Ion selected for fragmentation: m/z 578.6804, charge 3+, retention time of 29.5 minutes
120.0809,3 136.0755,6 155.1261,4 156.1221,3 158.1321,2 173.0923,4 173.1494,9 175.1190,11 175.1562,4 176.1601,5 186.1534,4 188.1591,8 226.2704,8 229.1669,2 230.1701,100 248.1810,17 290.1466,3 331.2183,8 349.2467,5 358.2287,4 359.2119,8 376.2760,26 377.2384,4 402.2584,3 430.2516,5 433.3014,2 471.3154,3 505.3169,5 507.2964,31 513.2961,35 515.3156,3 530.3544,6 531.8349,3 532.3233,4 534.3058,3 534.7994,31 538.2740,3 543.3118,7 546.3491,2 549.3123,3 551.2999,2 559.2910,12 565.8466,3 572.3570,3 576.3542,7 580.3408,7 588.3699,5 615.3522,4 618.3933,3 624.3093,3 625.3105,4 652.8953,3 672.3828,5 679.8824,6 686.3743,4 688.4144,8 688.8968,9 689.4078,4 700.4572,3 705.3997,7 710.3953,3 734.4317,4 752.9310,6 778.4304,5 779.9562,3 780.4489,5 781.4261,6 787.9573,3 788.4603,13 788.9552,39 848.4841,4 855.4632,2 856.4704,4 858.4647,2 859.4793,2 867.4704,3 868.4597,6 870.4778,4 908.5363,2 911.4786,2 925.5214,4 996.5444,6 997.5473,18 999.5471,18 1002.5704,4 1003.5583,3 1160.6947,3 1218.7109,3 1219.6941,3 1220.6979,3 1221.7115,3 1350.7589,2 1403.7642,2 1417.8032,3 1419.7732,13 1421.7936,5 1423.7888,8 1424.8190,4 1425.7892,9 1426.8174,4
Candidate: [TMT6plex]-EAELK[TMT6plex]EAEK[TMT6plex] [0.99]
Modified residues: a TMT 6/10/11-plex tag on the N-terminus, a TMT 6/10/11-plex tag on K5 and a TMT 6/10/11-plex tag on K9; Chemical formula: C68[13C]12H135N14[15N]3O24; Calculated mass: 1733.0180 Da; Share of listed intensity explained: 29%; Backbone bonds with an ion: 8 of 8; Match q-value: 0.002; Neutral mass: 1733.019 Da; Order not shown by the fragments: none
Peak labels:
230.1701 whole tag
331.2183 a1
359.2119 b1
376.2760 y1
402.2584 a2
430.2516 b2
505.3169 y2
515.3156 b5 2+
531.8349 y5 2+
559.2910 b3
576.3542 y3
588.3699 y6 2+
615.3522 b7 2+
652.8953 y7 2+
672.3828 b4
679.8824 b8 2+
688.4144 y8 2+
705.3997 y4

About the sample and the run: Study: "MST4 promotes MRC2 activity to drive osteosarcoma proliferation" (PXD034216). Sample organism: Homo sapiens. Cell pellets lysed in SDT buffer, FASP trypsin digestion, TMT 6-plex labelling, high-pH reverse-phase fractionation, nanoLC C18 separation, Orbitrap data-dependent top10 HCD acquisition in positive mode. The sample: strain: SaOS-2; material: osteosarcoma cells; tmt mix: MST4 overexpression and empty vector control, three replicates each. Protease used: trypsin. Recorded with HCD fragmentation (instrument: Orbitrap Fusion).